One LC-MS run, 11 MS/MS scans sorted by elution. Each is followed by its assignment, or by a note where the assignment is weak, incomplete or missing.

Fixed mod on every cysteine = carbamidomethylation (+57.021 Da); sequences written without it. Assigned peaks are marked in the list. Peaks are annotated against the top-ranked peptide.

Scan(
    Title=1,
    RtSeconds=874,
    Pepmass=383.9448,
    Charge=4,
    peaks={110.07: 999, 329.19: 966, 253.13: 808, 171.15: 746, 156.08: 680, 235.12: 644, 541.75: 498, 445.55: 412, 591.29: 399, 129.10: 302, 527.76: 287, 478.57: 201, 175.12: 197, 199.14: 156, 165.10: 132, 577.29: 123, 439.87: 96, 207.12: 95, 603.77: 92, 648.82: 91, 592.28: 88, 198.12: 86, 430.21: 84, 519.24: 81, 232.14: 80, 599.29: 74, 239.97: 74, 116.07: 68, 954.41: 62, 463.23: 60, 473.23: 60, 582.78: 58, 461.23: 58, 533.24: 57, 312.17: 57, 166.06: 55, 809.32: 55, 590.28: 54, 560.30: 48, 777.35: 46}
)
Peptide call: no reliable match

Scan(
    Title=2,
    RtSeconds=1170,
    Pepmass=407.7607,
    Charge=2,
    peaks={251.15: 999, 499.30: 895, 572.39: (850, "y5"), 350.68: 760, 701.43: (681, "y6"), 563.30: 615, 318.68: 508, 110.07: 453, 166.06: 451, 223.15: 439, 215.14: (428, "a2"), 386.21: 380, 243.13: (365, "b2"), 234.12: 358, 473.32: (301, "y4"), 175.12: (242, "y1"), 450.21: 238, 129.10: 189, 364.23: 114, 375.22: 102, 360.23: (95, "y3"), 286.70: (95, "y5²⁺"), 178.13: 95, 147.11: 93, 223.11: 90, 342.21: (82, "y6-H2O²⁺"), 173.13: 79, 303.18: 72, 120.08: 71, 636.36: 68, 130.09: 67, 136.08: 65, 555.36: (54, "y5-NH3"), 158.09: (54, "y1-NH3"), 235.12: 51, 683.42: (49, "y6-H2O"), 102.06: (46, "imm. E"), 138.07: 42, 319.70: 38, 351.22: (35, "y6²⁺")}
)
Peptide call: LEVIKGR
Conf.: 85%
Competing matches: other - 15%
Modified residues: none
Formula: C36H67N11O10
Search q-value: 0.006

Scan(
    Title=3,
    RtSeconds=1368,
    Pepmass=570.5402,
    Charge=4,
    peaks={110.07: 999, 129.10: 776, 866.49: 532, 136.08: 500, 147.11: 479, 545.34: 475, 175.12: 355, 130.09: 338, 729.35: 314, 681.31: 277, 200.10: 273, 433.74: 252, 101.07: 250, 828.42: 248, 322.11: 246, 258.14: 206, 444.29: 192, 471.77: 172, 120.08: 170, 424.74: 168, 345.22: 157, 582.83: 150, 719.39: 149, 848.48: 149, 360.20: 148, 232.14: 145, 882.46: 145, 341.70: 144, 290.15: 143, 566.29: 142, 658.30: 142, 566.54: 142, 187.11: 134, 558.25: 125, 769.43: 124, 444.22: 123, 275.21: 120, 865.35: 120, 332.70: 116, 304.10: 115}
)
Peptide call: unidentified

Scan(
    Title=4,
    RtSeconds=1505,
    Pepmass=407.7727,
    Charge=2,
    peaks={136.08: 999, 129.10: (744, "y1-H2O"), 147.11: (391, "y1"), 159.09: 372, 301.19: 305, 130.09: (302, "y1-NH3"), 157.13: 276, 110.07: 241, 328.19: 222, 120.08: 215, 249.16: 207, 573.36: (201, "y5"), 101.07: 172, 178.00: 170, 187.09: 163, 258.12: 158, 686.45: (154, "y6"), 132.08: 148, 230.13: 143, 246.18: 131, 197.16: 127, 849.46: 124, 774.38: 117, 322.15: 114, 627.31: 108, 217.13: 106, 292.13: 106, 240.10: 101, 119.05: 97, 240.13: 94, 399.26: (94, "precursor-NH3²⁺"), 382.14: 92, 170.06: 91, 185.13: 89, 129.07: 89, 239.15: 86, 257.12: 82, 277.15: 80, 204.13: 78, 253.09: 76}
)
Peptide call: KLVLVDK
Conf.: 45%
Competing matches: KVLDIVK - 30%; other - 25%
Different peptides fit this precursor.

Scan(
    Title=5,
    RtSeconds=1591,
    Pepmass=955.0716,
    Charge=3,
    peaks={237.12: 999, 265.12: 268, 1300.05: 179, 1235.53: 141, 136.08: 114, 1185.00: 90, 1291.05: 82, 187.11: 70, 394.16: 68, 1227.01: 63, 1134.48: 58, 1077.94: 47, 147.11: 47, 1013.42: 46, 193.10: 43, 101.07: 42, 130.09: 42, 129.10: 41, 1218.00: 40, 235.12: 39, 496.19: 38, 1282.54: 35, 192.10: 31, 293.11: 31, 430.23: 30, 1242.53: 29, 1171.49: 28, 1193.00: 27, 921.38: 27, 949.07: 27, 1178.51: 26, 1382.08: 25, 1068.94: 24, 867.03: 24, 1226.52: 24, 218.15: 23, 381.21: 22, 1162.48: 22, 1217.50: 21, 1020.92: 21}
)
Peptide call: no confident match

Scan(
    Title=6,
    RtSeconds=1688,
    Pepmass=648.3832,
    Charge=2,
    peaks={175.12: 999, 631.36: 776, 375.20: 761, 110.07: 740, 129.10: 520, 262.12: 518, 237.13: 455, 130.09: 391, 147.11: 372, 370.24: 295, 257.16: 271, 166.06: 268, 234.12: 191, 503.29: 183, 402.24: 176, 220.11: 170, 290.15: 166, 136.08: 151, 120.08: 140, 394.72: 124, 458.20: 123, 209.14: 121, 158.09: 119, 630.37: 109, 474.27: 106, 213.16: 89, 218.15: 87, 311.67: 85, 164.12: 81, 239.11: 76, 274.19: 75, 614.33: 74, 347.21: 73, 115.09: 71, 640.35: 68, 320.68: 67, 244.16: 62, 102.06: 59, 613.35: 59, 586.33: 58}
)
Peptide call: not identified

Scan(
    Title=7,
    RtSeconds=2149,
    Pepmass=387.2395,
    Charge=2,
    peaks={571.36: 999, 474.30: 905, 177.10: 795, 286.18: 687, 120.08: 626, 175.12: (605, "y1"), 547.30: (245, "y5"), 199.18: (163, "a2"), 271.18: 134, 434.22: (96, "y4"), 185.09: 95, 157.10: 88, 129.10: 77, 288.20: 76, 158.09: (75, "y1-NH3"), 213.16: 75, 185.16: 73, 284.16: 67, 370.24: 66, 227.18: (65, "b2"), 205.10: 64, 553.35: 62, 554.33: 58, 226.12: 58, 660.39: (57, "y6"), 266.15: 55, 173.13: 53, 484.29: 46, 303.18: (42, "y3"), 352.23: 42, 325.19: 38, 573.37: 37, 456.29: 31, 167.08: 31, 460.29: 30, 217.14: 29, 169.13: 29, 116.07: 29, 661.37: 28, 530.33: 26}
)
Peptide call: LLLMGAR
Conf.: 85%
Competing matches: other - 15%
Modified residues: none
Formula: C34H64N10O8S
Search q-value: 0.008

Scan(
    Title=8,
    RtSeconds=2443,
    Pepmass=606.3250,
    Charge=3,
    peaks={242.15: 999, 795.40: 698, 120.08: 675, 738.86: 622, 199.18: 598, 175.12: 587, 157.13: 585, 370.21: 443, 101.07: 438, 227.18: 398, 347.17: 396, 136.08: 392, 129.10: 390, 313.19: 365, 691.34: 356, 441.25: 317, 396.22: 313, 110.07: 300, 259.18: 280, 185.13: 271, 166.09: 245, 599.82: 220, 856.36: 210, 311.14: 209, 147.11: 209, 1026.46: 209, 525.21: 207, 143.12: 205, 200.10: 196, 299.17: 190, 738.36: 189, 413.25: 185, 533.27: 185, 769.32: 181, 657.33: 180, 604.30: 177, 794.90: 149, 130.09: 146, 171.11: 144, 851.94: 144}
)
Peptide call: unidentified

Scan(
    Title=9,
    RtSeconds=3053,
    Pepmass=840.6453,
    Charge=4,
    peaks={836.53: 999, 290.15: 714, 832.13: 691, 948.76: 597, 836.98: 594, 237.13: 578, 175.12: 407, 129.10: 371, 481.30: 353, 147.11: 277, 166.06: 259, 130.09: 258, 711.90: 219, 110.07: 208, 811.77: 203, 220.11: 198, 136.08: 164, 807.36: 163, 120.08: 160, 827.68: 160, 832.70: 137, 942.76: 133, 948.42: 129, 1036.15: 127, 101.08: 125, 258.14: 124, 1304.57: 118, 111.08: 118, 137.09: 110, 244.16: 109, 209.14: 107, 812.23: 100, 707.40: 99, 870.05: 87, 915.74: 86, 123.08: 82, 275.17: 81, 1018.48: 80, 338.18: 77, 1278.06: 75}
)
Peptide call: unidentified

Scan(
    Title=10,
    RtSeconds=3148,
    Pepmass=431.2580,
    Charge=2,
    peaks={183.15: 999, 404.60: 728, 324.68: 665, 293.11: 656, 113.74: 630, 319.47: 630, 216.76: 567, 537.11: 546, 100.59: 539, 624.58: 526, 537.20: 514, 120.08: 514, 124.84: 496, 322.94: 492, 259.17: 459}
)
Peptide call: unassigned

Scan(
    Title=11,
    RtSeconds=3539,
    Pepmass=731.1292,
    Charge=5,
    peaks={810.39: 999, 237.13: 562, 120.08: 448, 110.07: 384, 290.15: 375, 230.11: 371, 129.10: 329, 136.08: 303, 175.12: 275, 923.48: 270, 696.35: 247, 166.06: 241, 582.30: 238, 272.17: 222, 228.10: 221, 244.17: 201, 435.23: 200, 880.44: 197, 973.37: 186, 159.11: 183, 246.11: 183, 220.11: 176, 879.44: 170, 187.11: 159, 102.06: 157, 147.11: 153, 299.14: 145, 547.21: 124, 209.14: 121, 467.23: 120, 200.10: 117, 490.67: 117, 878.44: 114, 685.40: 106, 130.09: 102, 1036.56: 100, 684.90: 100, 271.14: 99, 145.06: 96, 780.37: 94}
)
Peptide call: unknown

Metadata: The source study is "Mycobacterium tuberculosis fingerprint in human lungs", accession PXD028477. The study covers Homo sapiens and Mycobacterium tuberculosis H37Rv. The sample: material: exhaled breath condensate; extract: total protein, trypsin digest. The protein sample was treated with trypsin for digestion. The experiment used Q Exactive HF-X as its mass spectrometer.